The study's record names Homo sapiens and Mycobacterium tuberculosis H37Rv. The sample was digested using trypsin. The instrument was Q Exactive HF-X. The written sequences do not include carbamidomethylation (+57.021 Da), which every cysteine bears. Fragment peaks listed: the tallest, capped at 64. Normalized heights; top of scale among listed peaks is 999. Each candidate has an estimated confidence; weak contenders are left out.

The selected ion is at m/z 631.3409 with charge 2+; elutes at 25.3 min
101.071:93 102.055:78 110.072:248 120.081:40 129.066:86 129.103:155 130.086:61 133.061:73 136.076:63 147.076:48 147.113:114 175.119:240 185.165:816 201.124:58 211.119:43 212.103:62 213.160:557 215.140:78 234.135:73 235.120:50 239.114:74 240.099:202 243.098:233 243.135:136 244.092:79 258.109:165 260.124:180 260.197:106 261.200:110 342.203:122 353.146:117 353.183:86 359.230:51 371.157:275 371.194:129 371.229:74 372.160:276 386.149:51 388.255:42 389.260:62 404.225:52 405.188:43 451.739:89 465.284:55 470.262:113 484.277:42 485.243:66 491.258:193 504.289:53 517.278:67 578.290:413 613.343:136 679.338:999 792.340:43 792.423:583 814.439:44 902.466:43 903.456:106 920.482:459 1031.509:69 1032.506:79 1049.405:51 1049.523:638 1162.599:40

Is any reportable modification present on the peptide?
No, none to report.

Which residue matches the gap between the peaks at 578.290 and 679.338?
The observed gap, 101.048, agrees with the residue mass of threonine (T), 101.048.

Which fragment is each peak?
* 175.119 = y(1)
* 404.225 = y(3)
* 491.258 = y(4)
* 578.290 = y(5)
* 679.338 = y(6)
* 792.423 = y(7)
* 920.482 = y(8)
* 1049.523 = y(9)
* 1162.599 = y(10)
* 213.160 = b(2)
* 342.203 = b(3)
* 470.262 = b(4)
* 902.466 = y(8)-H2O
* 903.456 = y(8)-NH3
* 451.739 = y(8)-H2O++
* 1031.509 = y(9)-H2O
* 1032.506 = y(9)-NH3
* 185.165 = a(2)
* 215.140 = internal LT
* 240.099 = internal EQ-H2O
* 243.135 = internal LE
* 258.109 = internal EQ
* 353.183 = internal LEQ-H2O
* 371.194 = internal LEQ
* 484.277 = internal LEQL
* 101.071 = immonium Q
* 102.055 = immonium E

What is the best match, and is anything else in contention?
VLEQLTSSTQR [0.99]

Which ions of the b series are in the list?
b2, b3 and b4.